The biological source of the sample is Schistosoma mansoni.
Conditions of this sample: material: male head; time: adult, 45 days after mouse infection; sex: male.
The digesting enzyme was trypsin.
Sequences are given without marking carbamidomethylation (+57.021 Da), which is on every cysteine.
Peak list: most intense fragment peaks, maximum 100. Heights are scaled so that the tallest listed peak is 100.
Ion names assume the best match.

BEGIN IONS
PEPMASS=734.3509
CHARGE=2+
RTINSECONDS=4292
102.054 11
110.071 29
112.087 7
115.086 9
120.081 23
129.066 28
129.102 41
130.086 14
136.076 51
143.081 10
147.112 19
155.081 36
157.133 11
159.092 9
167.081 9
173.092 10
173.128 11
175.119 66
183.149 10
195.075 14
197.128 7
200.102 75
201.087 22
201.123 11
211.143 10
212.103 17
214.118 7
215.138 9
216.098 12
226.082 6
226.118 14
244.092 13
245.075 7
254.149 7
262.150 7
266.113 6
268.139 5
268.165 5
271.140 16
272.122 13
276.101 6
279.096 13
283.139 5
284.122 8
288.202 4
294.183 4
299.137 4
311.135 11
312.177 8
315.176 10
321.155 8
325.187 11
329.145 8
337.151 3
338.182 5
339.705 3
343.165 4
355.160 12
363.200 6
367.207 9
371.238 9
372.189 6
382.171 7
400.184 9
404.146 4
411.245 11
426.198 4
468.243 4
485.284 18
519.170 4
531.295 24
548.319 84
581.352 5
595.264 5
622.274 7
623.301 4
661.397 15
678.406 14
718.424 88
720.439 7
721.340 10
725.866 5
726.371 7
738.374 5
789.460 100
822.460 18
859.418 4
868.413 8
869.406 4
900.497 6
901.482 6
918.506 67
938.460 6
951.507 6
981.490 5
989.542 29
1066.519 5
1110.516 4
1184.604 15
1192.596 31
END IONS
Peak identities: immonium R-NH3 = 112.087, immonium F = 120.081, y1 = 175.119, b2-CH4SO = 212.103, b2 = 276.101, y8-NH3++ = 426.198, y6 = 622.274, y7 = 721.340, y8 = 868.413, y9 = 981.490, y11 = 1192.596
Candidate: QM[+15.9949]PNLFVSASSDR
Confidence: fairly high, 90%
Also possible: n/a
Modified residues: oxidation on M2
Theoretical neutral mass: 1466.6824 Da
Precursor error: +3.3 ppm
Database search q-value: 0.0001
Measured neutral mass: 1466.687 Da